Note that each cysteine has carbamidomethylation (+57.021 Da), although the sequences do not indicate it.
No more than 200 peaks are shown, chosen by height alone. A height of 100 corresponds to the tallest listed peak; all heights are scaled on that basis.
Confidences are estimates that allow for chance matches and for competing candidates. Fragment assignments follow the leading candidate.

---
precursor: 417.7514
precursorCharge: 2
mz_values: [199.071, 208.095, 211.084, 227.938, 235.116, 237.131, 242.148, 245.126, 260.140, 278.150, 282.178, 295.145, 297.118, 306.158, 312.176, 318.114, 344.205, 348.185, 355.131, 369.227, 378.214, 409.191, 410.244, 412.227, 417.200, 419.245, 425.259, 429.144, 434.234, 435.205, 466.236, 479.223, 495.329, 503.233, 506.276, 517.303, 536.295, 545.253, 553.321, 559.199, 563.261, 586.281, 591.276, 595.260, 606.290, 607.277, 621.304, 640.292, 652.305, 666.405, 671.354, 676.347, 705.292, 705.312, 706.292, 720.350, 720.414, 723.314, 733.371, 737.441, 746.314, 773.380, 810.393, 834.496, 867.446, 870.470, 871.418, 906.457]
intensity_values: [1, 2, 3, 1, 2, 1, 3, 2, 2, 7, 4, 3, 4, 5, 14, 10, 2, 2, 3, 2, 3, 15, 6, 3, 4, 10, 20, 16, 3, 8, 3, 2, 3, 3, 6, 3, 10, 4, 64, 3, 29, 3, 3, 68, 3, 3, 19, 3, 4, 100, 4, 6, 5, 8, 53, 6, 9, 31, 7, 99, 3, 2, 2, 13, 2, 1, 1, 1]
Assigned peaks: 312.176 y2 +HR; 425.259 y3 +I; 553.321 y4 +Q; 666.405 y5 +I; 737.441 y6 +A; 369.227 y6++; 282.178 b3 +PAI; 410.244 b4 +Q; 536.295 y4-NH3; 720.414 y6-NH3; 834.496 p; 242.148 int IQ
Top hit: PAIQIHR
ID confidence: very strong, 99%
Calculated monoisotopic mass: 833.4872 Da | Share of listed intensity explained: 46% | Backbone bonds with an ion: 5 of 6 | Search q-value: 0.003 | Taxon: Homo sapiens | Neutral mass: 833.488 Da | Order taken from the database: H6-R7

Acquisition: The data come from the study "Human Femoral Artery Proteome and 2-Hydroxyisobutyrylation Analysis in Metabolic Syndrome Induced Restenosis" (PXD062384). The specimen is from Homo sapiens. Enzyme used for proteolysis: trypsin. Recorded on timsTOF Pro. Multiply charged fragments may be listed at their singly charged m/z, since the data were charge-deconvoluted.